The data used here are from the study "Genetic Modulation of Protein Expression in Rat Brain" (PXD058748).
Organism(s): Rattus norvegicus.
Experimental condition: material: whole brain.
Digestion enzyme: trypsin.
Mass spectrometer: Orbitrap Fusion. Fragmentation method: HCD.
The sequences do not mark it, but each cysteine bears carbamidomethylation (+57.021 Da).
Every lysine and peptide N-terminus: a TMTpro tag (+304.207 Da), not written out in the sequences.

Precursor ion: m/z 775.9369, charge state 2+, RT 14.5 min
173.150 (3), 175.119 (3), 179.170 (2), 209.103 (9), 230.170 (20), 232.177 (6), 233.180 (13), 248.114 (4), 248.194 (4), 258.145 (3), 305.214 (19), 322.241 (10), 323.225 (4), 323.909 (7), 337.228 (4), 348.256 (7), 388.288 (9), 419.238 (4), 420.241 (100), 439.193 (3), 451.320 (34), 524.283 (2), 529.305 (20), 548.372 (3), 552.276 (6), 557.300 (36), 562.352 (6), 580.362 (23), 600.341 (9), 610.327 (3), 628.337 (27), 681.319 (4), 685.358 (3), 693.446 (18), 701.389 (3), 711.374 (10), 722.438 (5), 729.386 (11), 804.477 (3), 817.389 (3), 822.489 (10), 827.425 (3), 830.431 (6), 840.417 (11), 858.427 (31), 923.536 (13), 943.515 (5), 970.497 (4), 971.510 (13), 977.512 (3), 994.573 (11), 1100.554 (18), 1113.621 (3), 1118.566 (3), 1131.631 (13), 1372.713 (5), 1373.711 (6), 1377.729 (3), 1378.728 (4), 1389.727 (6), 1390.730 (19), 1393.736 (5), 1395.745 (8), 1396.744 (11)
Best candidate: DHATEIEK [99%]
Molecular formula: C55[13C]14H113N13[15N]4O22
Precursor error: -0.3 ppm
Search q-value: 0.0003
Measured neutral mass: 1549.859 Da
Stretches of unproven order: none
Fragment assignments:
m/z 209.103: int(HA)
m/z 305.214: intact tag
m/z 420.241: b1+
m/z 439.193: int(HATE)
m/z 451.320: y1+
m/z 529.305: a2+
m/z 557.300: b2+
m/z 562.352: y2-H2O+
m/z 580.362: y2+
m/z 600.341: a3+
m/z 610.327: b3-H2O+
m/z 628.337: b3+
m/z 693.446: y3+
m/z 701.389: a4+
m/z 711.374: b4-H2O+
m/z 729.386: b4+
m/z 804.477: y4-H2O+
m/z 822.489: y4+
m/z 830.431: a5+
m/z 840.417: b5-H2O+
m/z 858.427: b5+
m/z 923.536: y5+
m/z 943.515: a6+
m/z 971.510: b6+
m/z 994.573: y6+
m/z 1100.554: b7+
m/z 1113.621: y7-H2O+
m/z 1131.631: y7+